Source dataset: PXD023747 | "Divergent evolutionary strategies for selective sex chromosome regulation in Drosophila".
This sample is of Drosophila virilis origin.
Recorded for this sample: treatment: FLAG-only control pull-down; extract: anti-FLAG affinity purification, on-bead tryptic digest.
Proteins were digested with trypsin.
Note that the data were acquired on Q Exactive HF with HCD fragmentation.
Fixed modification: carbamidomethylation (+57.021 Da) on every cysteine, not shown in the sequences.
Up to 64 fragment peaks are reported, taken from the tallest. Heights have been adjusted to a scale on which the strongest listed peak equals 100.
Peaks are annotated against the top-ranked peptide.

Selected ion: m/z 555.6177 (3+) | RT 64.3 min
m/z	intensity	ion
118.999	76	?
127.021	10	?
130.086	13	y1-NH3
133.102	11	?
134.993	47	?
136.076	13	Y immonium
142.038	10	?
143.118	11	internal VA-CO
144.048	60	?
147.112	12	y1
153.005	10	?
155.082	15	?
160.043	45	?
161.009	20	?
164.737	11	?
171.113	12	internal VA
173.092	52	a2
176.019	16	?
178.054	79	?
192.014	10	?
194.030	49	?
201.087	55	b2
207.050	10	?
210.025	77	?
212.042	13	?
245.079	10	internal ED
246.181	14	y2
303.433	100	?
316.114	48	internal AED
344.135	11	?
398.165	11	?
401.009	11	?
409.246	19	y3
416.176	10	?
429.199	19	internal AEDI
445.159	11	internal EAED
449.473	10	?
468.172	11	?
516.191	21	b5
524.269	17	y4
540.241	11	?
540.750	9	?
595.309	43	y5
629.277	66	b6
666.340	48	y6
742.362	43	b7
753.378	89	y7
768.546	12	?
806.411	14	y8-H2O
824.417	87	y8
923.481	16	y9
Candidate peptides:
1. AEAEDILVASAADYVK: 99%
Modified residues: none | Mass error: +0.5 ppm | From protein: Exosome complex exonuclease RRP44 (Dvir\GJ23805, B4LXN5) | Residues: 190-205 | Taxon: Drosophila virilis | Order not shown by the fragments: A1-E2, A3-D5